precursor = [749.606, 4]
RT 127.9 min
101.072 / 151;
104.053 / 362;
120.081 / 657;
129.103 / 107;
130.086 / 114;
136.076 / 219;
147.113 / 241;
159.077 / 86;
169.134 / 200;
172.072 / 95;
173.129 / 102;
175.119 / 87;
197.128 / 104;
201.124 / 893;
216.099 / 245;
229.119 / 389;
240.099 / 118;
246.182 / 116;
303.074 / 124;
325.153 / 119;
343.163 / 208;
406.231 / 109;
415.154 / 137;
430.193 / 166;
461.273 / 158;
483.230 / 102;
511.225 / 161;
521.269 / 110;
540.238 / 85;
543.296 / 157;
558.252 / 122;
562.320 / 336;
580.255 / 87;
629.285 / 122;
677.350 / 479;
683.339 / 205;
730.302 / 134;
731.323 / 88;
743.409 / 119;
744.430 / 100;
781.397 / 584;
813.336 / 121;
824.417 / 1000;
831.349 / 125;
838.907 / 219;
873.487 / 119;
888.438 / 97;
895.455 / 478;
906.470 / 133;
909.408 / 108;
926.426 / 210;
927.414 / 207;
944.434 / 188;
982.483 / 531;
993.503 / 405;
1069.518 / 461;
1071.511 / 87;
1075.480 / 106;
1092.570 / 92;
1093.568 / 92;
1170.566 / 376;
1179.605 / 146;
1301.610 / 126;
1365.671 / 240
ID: NGNELSDFQTNVDPVGESVSYSIHSTAK
Match confidence: confident
Competing matches: none found
PTMs: none | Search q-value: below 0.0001 | Protein: Tyrosine-protein phosphatase non-receptor type substrate 1 (SIRPA, P78324) | Protein positions: 187-214 | Taxon: Homo sapiens | Residues the ladder does not order: N1-G2, N3-E4, L5-D7, F8-N11, P14-V15, G16-E17, S22-I23, S25-A27
Annotation: {"101.07": "immonium Q", "120.08": "immonium F", "129.10": "y1-18", "130.09": "y1-17", "136.08": "immonium Y", "147.11": "y1", "172.07": "b2", "201.12": "y2-17", "406.23": "y4", "415.15": "b4", "521.27": "y15^3", "543.30": "y5", "683.34": "y13^2", "730.30": "b7", "743.41": "y7", "781.40": "y15^2", "838.91": "y16^2", "888.44": "y17^2", "906.47": "y8", "993.50": "y9", "1092.57": "y10", "1093.57": "y10 M+1", "1179.61": "y11", "1365.67": "y13"}
Likely co-fragmented peptide: DLNSQADSLMTSSAFDTSQVK (3+, m/z 749.02): b2 229.12, y2 246.18, b3 343.16, b4 430.19, y4 461.27, b5 558.25, y5 562.32, y6 677.35, y7 824.42, b8 831.35, y8 895.46, b9 944.43, y9 982.48, y10 1069.52, b10 1075.48, y11 1170.57, y12 1301.61

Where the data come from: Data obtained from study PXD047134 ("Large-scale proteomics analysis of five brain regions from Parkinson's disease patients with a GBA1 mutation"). The sample originates from Homo sapiens. Proteins were cut into peptides with trypsin. Data were collected with HCD fragmentation on Q Exactive HF.